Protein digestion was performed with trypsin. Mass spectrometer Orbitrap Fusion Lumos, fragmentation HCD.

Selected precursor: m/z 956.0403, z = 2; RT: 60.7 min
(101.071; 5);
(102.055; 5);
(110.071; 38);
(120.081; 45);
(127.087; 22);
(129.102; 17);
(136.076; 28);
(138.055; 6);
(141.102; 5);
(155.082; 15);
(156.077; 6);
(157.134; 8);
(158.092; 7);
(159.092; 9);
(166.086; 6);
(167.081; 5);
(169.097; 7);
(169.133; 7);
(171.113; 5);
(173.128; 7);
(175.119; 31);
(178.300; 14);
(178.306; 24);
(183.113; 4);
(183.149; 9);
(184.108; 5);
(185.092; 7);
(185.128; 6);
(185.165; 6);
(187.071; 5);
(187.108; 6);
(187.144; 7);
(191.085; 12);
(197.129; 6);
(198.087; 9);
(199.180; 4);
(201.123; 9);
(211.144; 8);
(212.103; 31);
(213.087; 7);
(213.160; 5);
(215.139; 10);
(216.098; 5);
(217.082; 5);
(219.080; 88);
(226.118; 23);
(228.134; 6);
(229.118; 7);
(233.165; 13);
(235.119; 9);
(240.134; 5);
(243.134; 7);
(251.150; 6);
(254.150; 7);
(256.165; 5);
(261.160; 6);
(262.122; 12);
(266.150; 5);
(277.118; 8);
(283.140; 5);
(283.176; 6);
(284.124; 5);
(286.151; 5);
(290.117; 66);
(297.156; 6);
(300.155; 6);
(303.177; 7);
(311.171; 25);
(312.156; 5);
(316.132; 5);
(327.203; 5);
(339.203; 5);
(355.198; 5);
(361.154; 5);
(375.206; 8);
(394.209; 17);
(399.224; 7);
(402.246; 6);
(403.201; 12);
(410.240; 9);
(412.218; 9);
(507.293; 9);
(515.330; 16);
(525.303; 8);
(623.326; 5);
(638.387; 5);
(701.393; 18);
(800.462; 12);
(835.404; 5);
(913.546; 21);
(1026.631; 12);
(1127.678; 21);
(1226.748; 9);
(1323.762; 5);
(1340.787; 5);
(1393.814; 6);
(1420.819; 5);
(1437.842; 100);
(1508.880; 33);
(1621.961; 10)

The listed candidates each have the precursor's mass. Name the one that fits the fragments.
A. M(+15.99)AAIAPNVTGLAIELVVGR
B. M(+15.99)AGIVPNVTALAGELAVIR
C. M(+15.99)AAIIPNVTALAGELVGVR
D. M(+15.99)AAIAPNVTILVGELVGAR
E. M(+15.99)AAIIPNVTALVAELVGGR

D, that is, M(+15.99)AAIAPNVTILVGELVGAR. The counts of b and y ions that match are 11 for A, 2 for B, 8 for C, 17 for D and 9 for E.

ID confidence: 99%
Labelled peaks:
175.12 y1
303.18 y3
402.25 y4
515.33 y5
701.39 y7
800.46 y8
913.55 y9
1026.63 y10
1127.68 y11
1226.75 y12
1340.79 y13
1437.84 y14
1508.88 y15
1621.96 y16
219.08 b2
290.12 b3
403.20 b4
158.09 y1-17
286.15 y3-17
1323.76 y13-17
1420.82 y14-17
155.08 b2-64
226.12 b3-64
339.20 b4-64
410.24 b5-64
507.29 b6-64
191.09 a2
262.12 a3
375.21 a4
141.10 internal-AP-28
157.13 internal-AI-28
169.10 internal-AP
173.13 internal-VT-28
183.11 internal-VT-18
184.11 internal-PN-28
185.13 internal-AI
185.17 internal-LV-28
187.07 internal-GE
187.14 internal-TI-28
197.13 internal-TI-18
201.12 internal-VT
212.10 internal-PN
213.16 internal-LV
215.14 internal-TI
228.13 internal-VGA
243.13 internal-EL
256.17 internal-AAI
283.14 internal-APN
300.16 internal-GEL
311.17 internal-PNV
327.20 internal-AAIA
399.22 internal-LVGE
412.22 internal-PNVT
525.30 internal-PNVTI
638.39 internal-PNVTIL
102.06 immonium E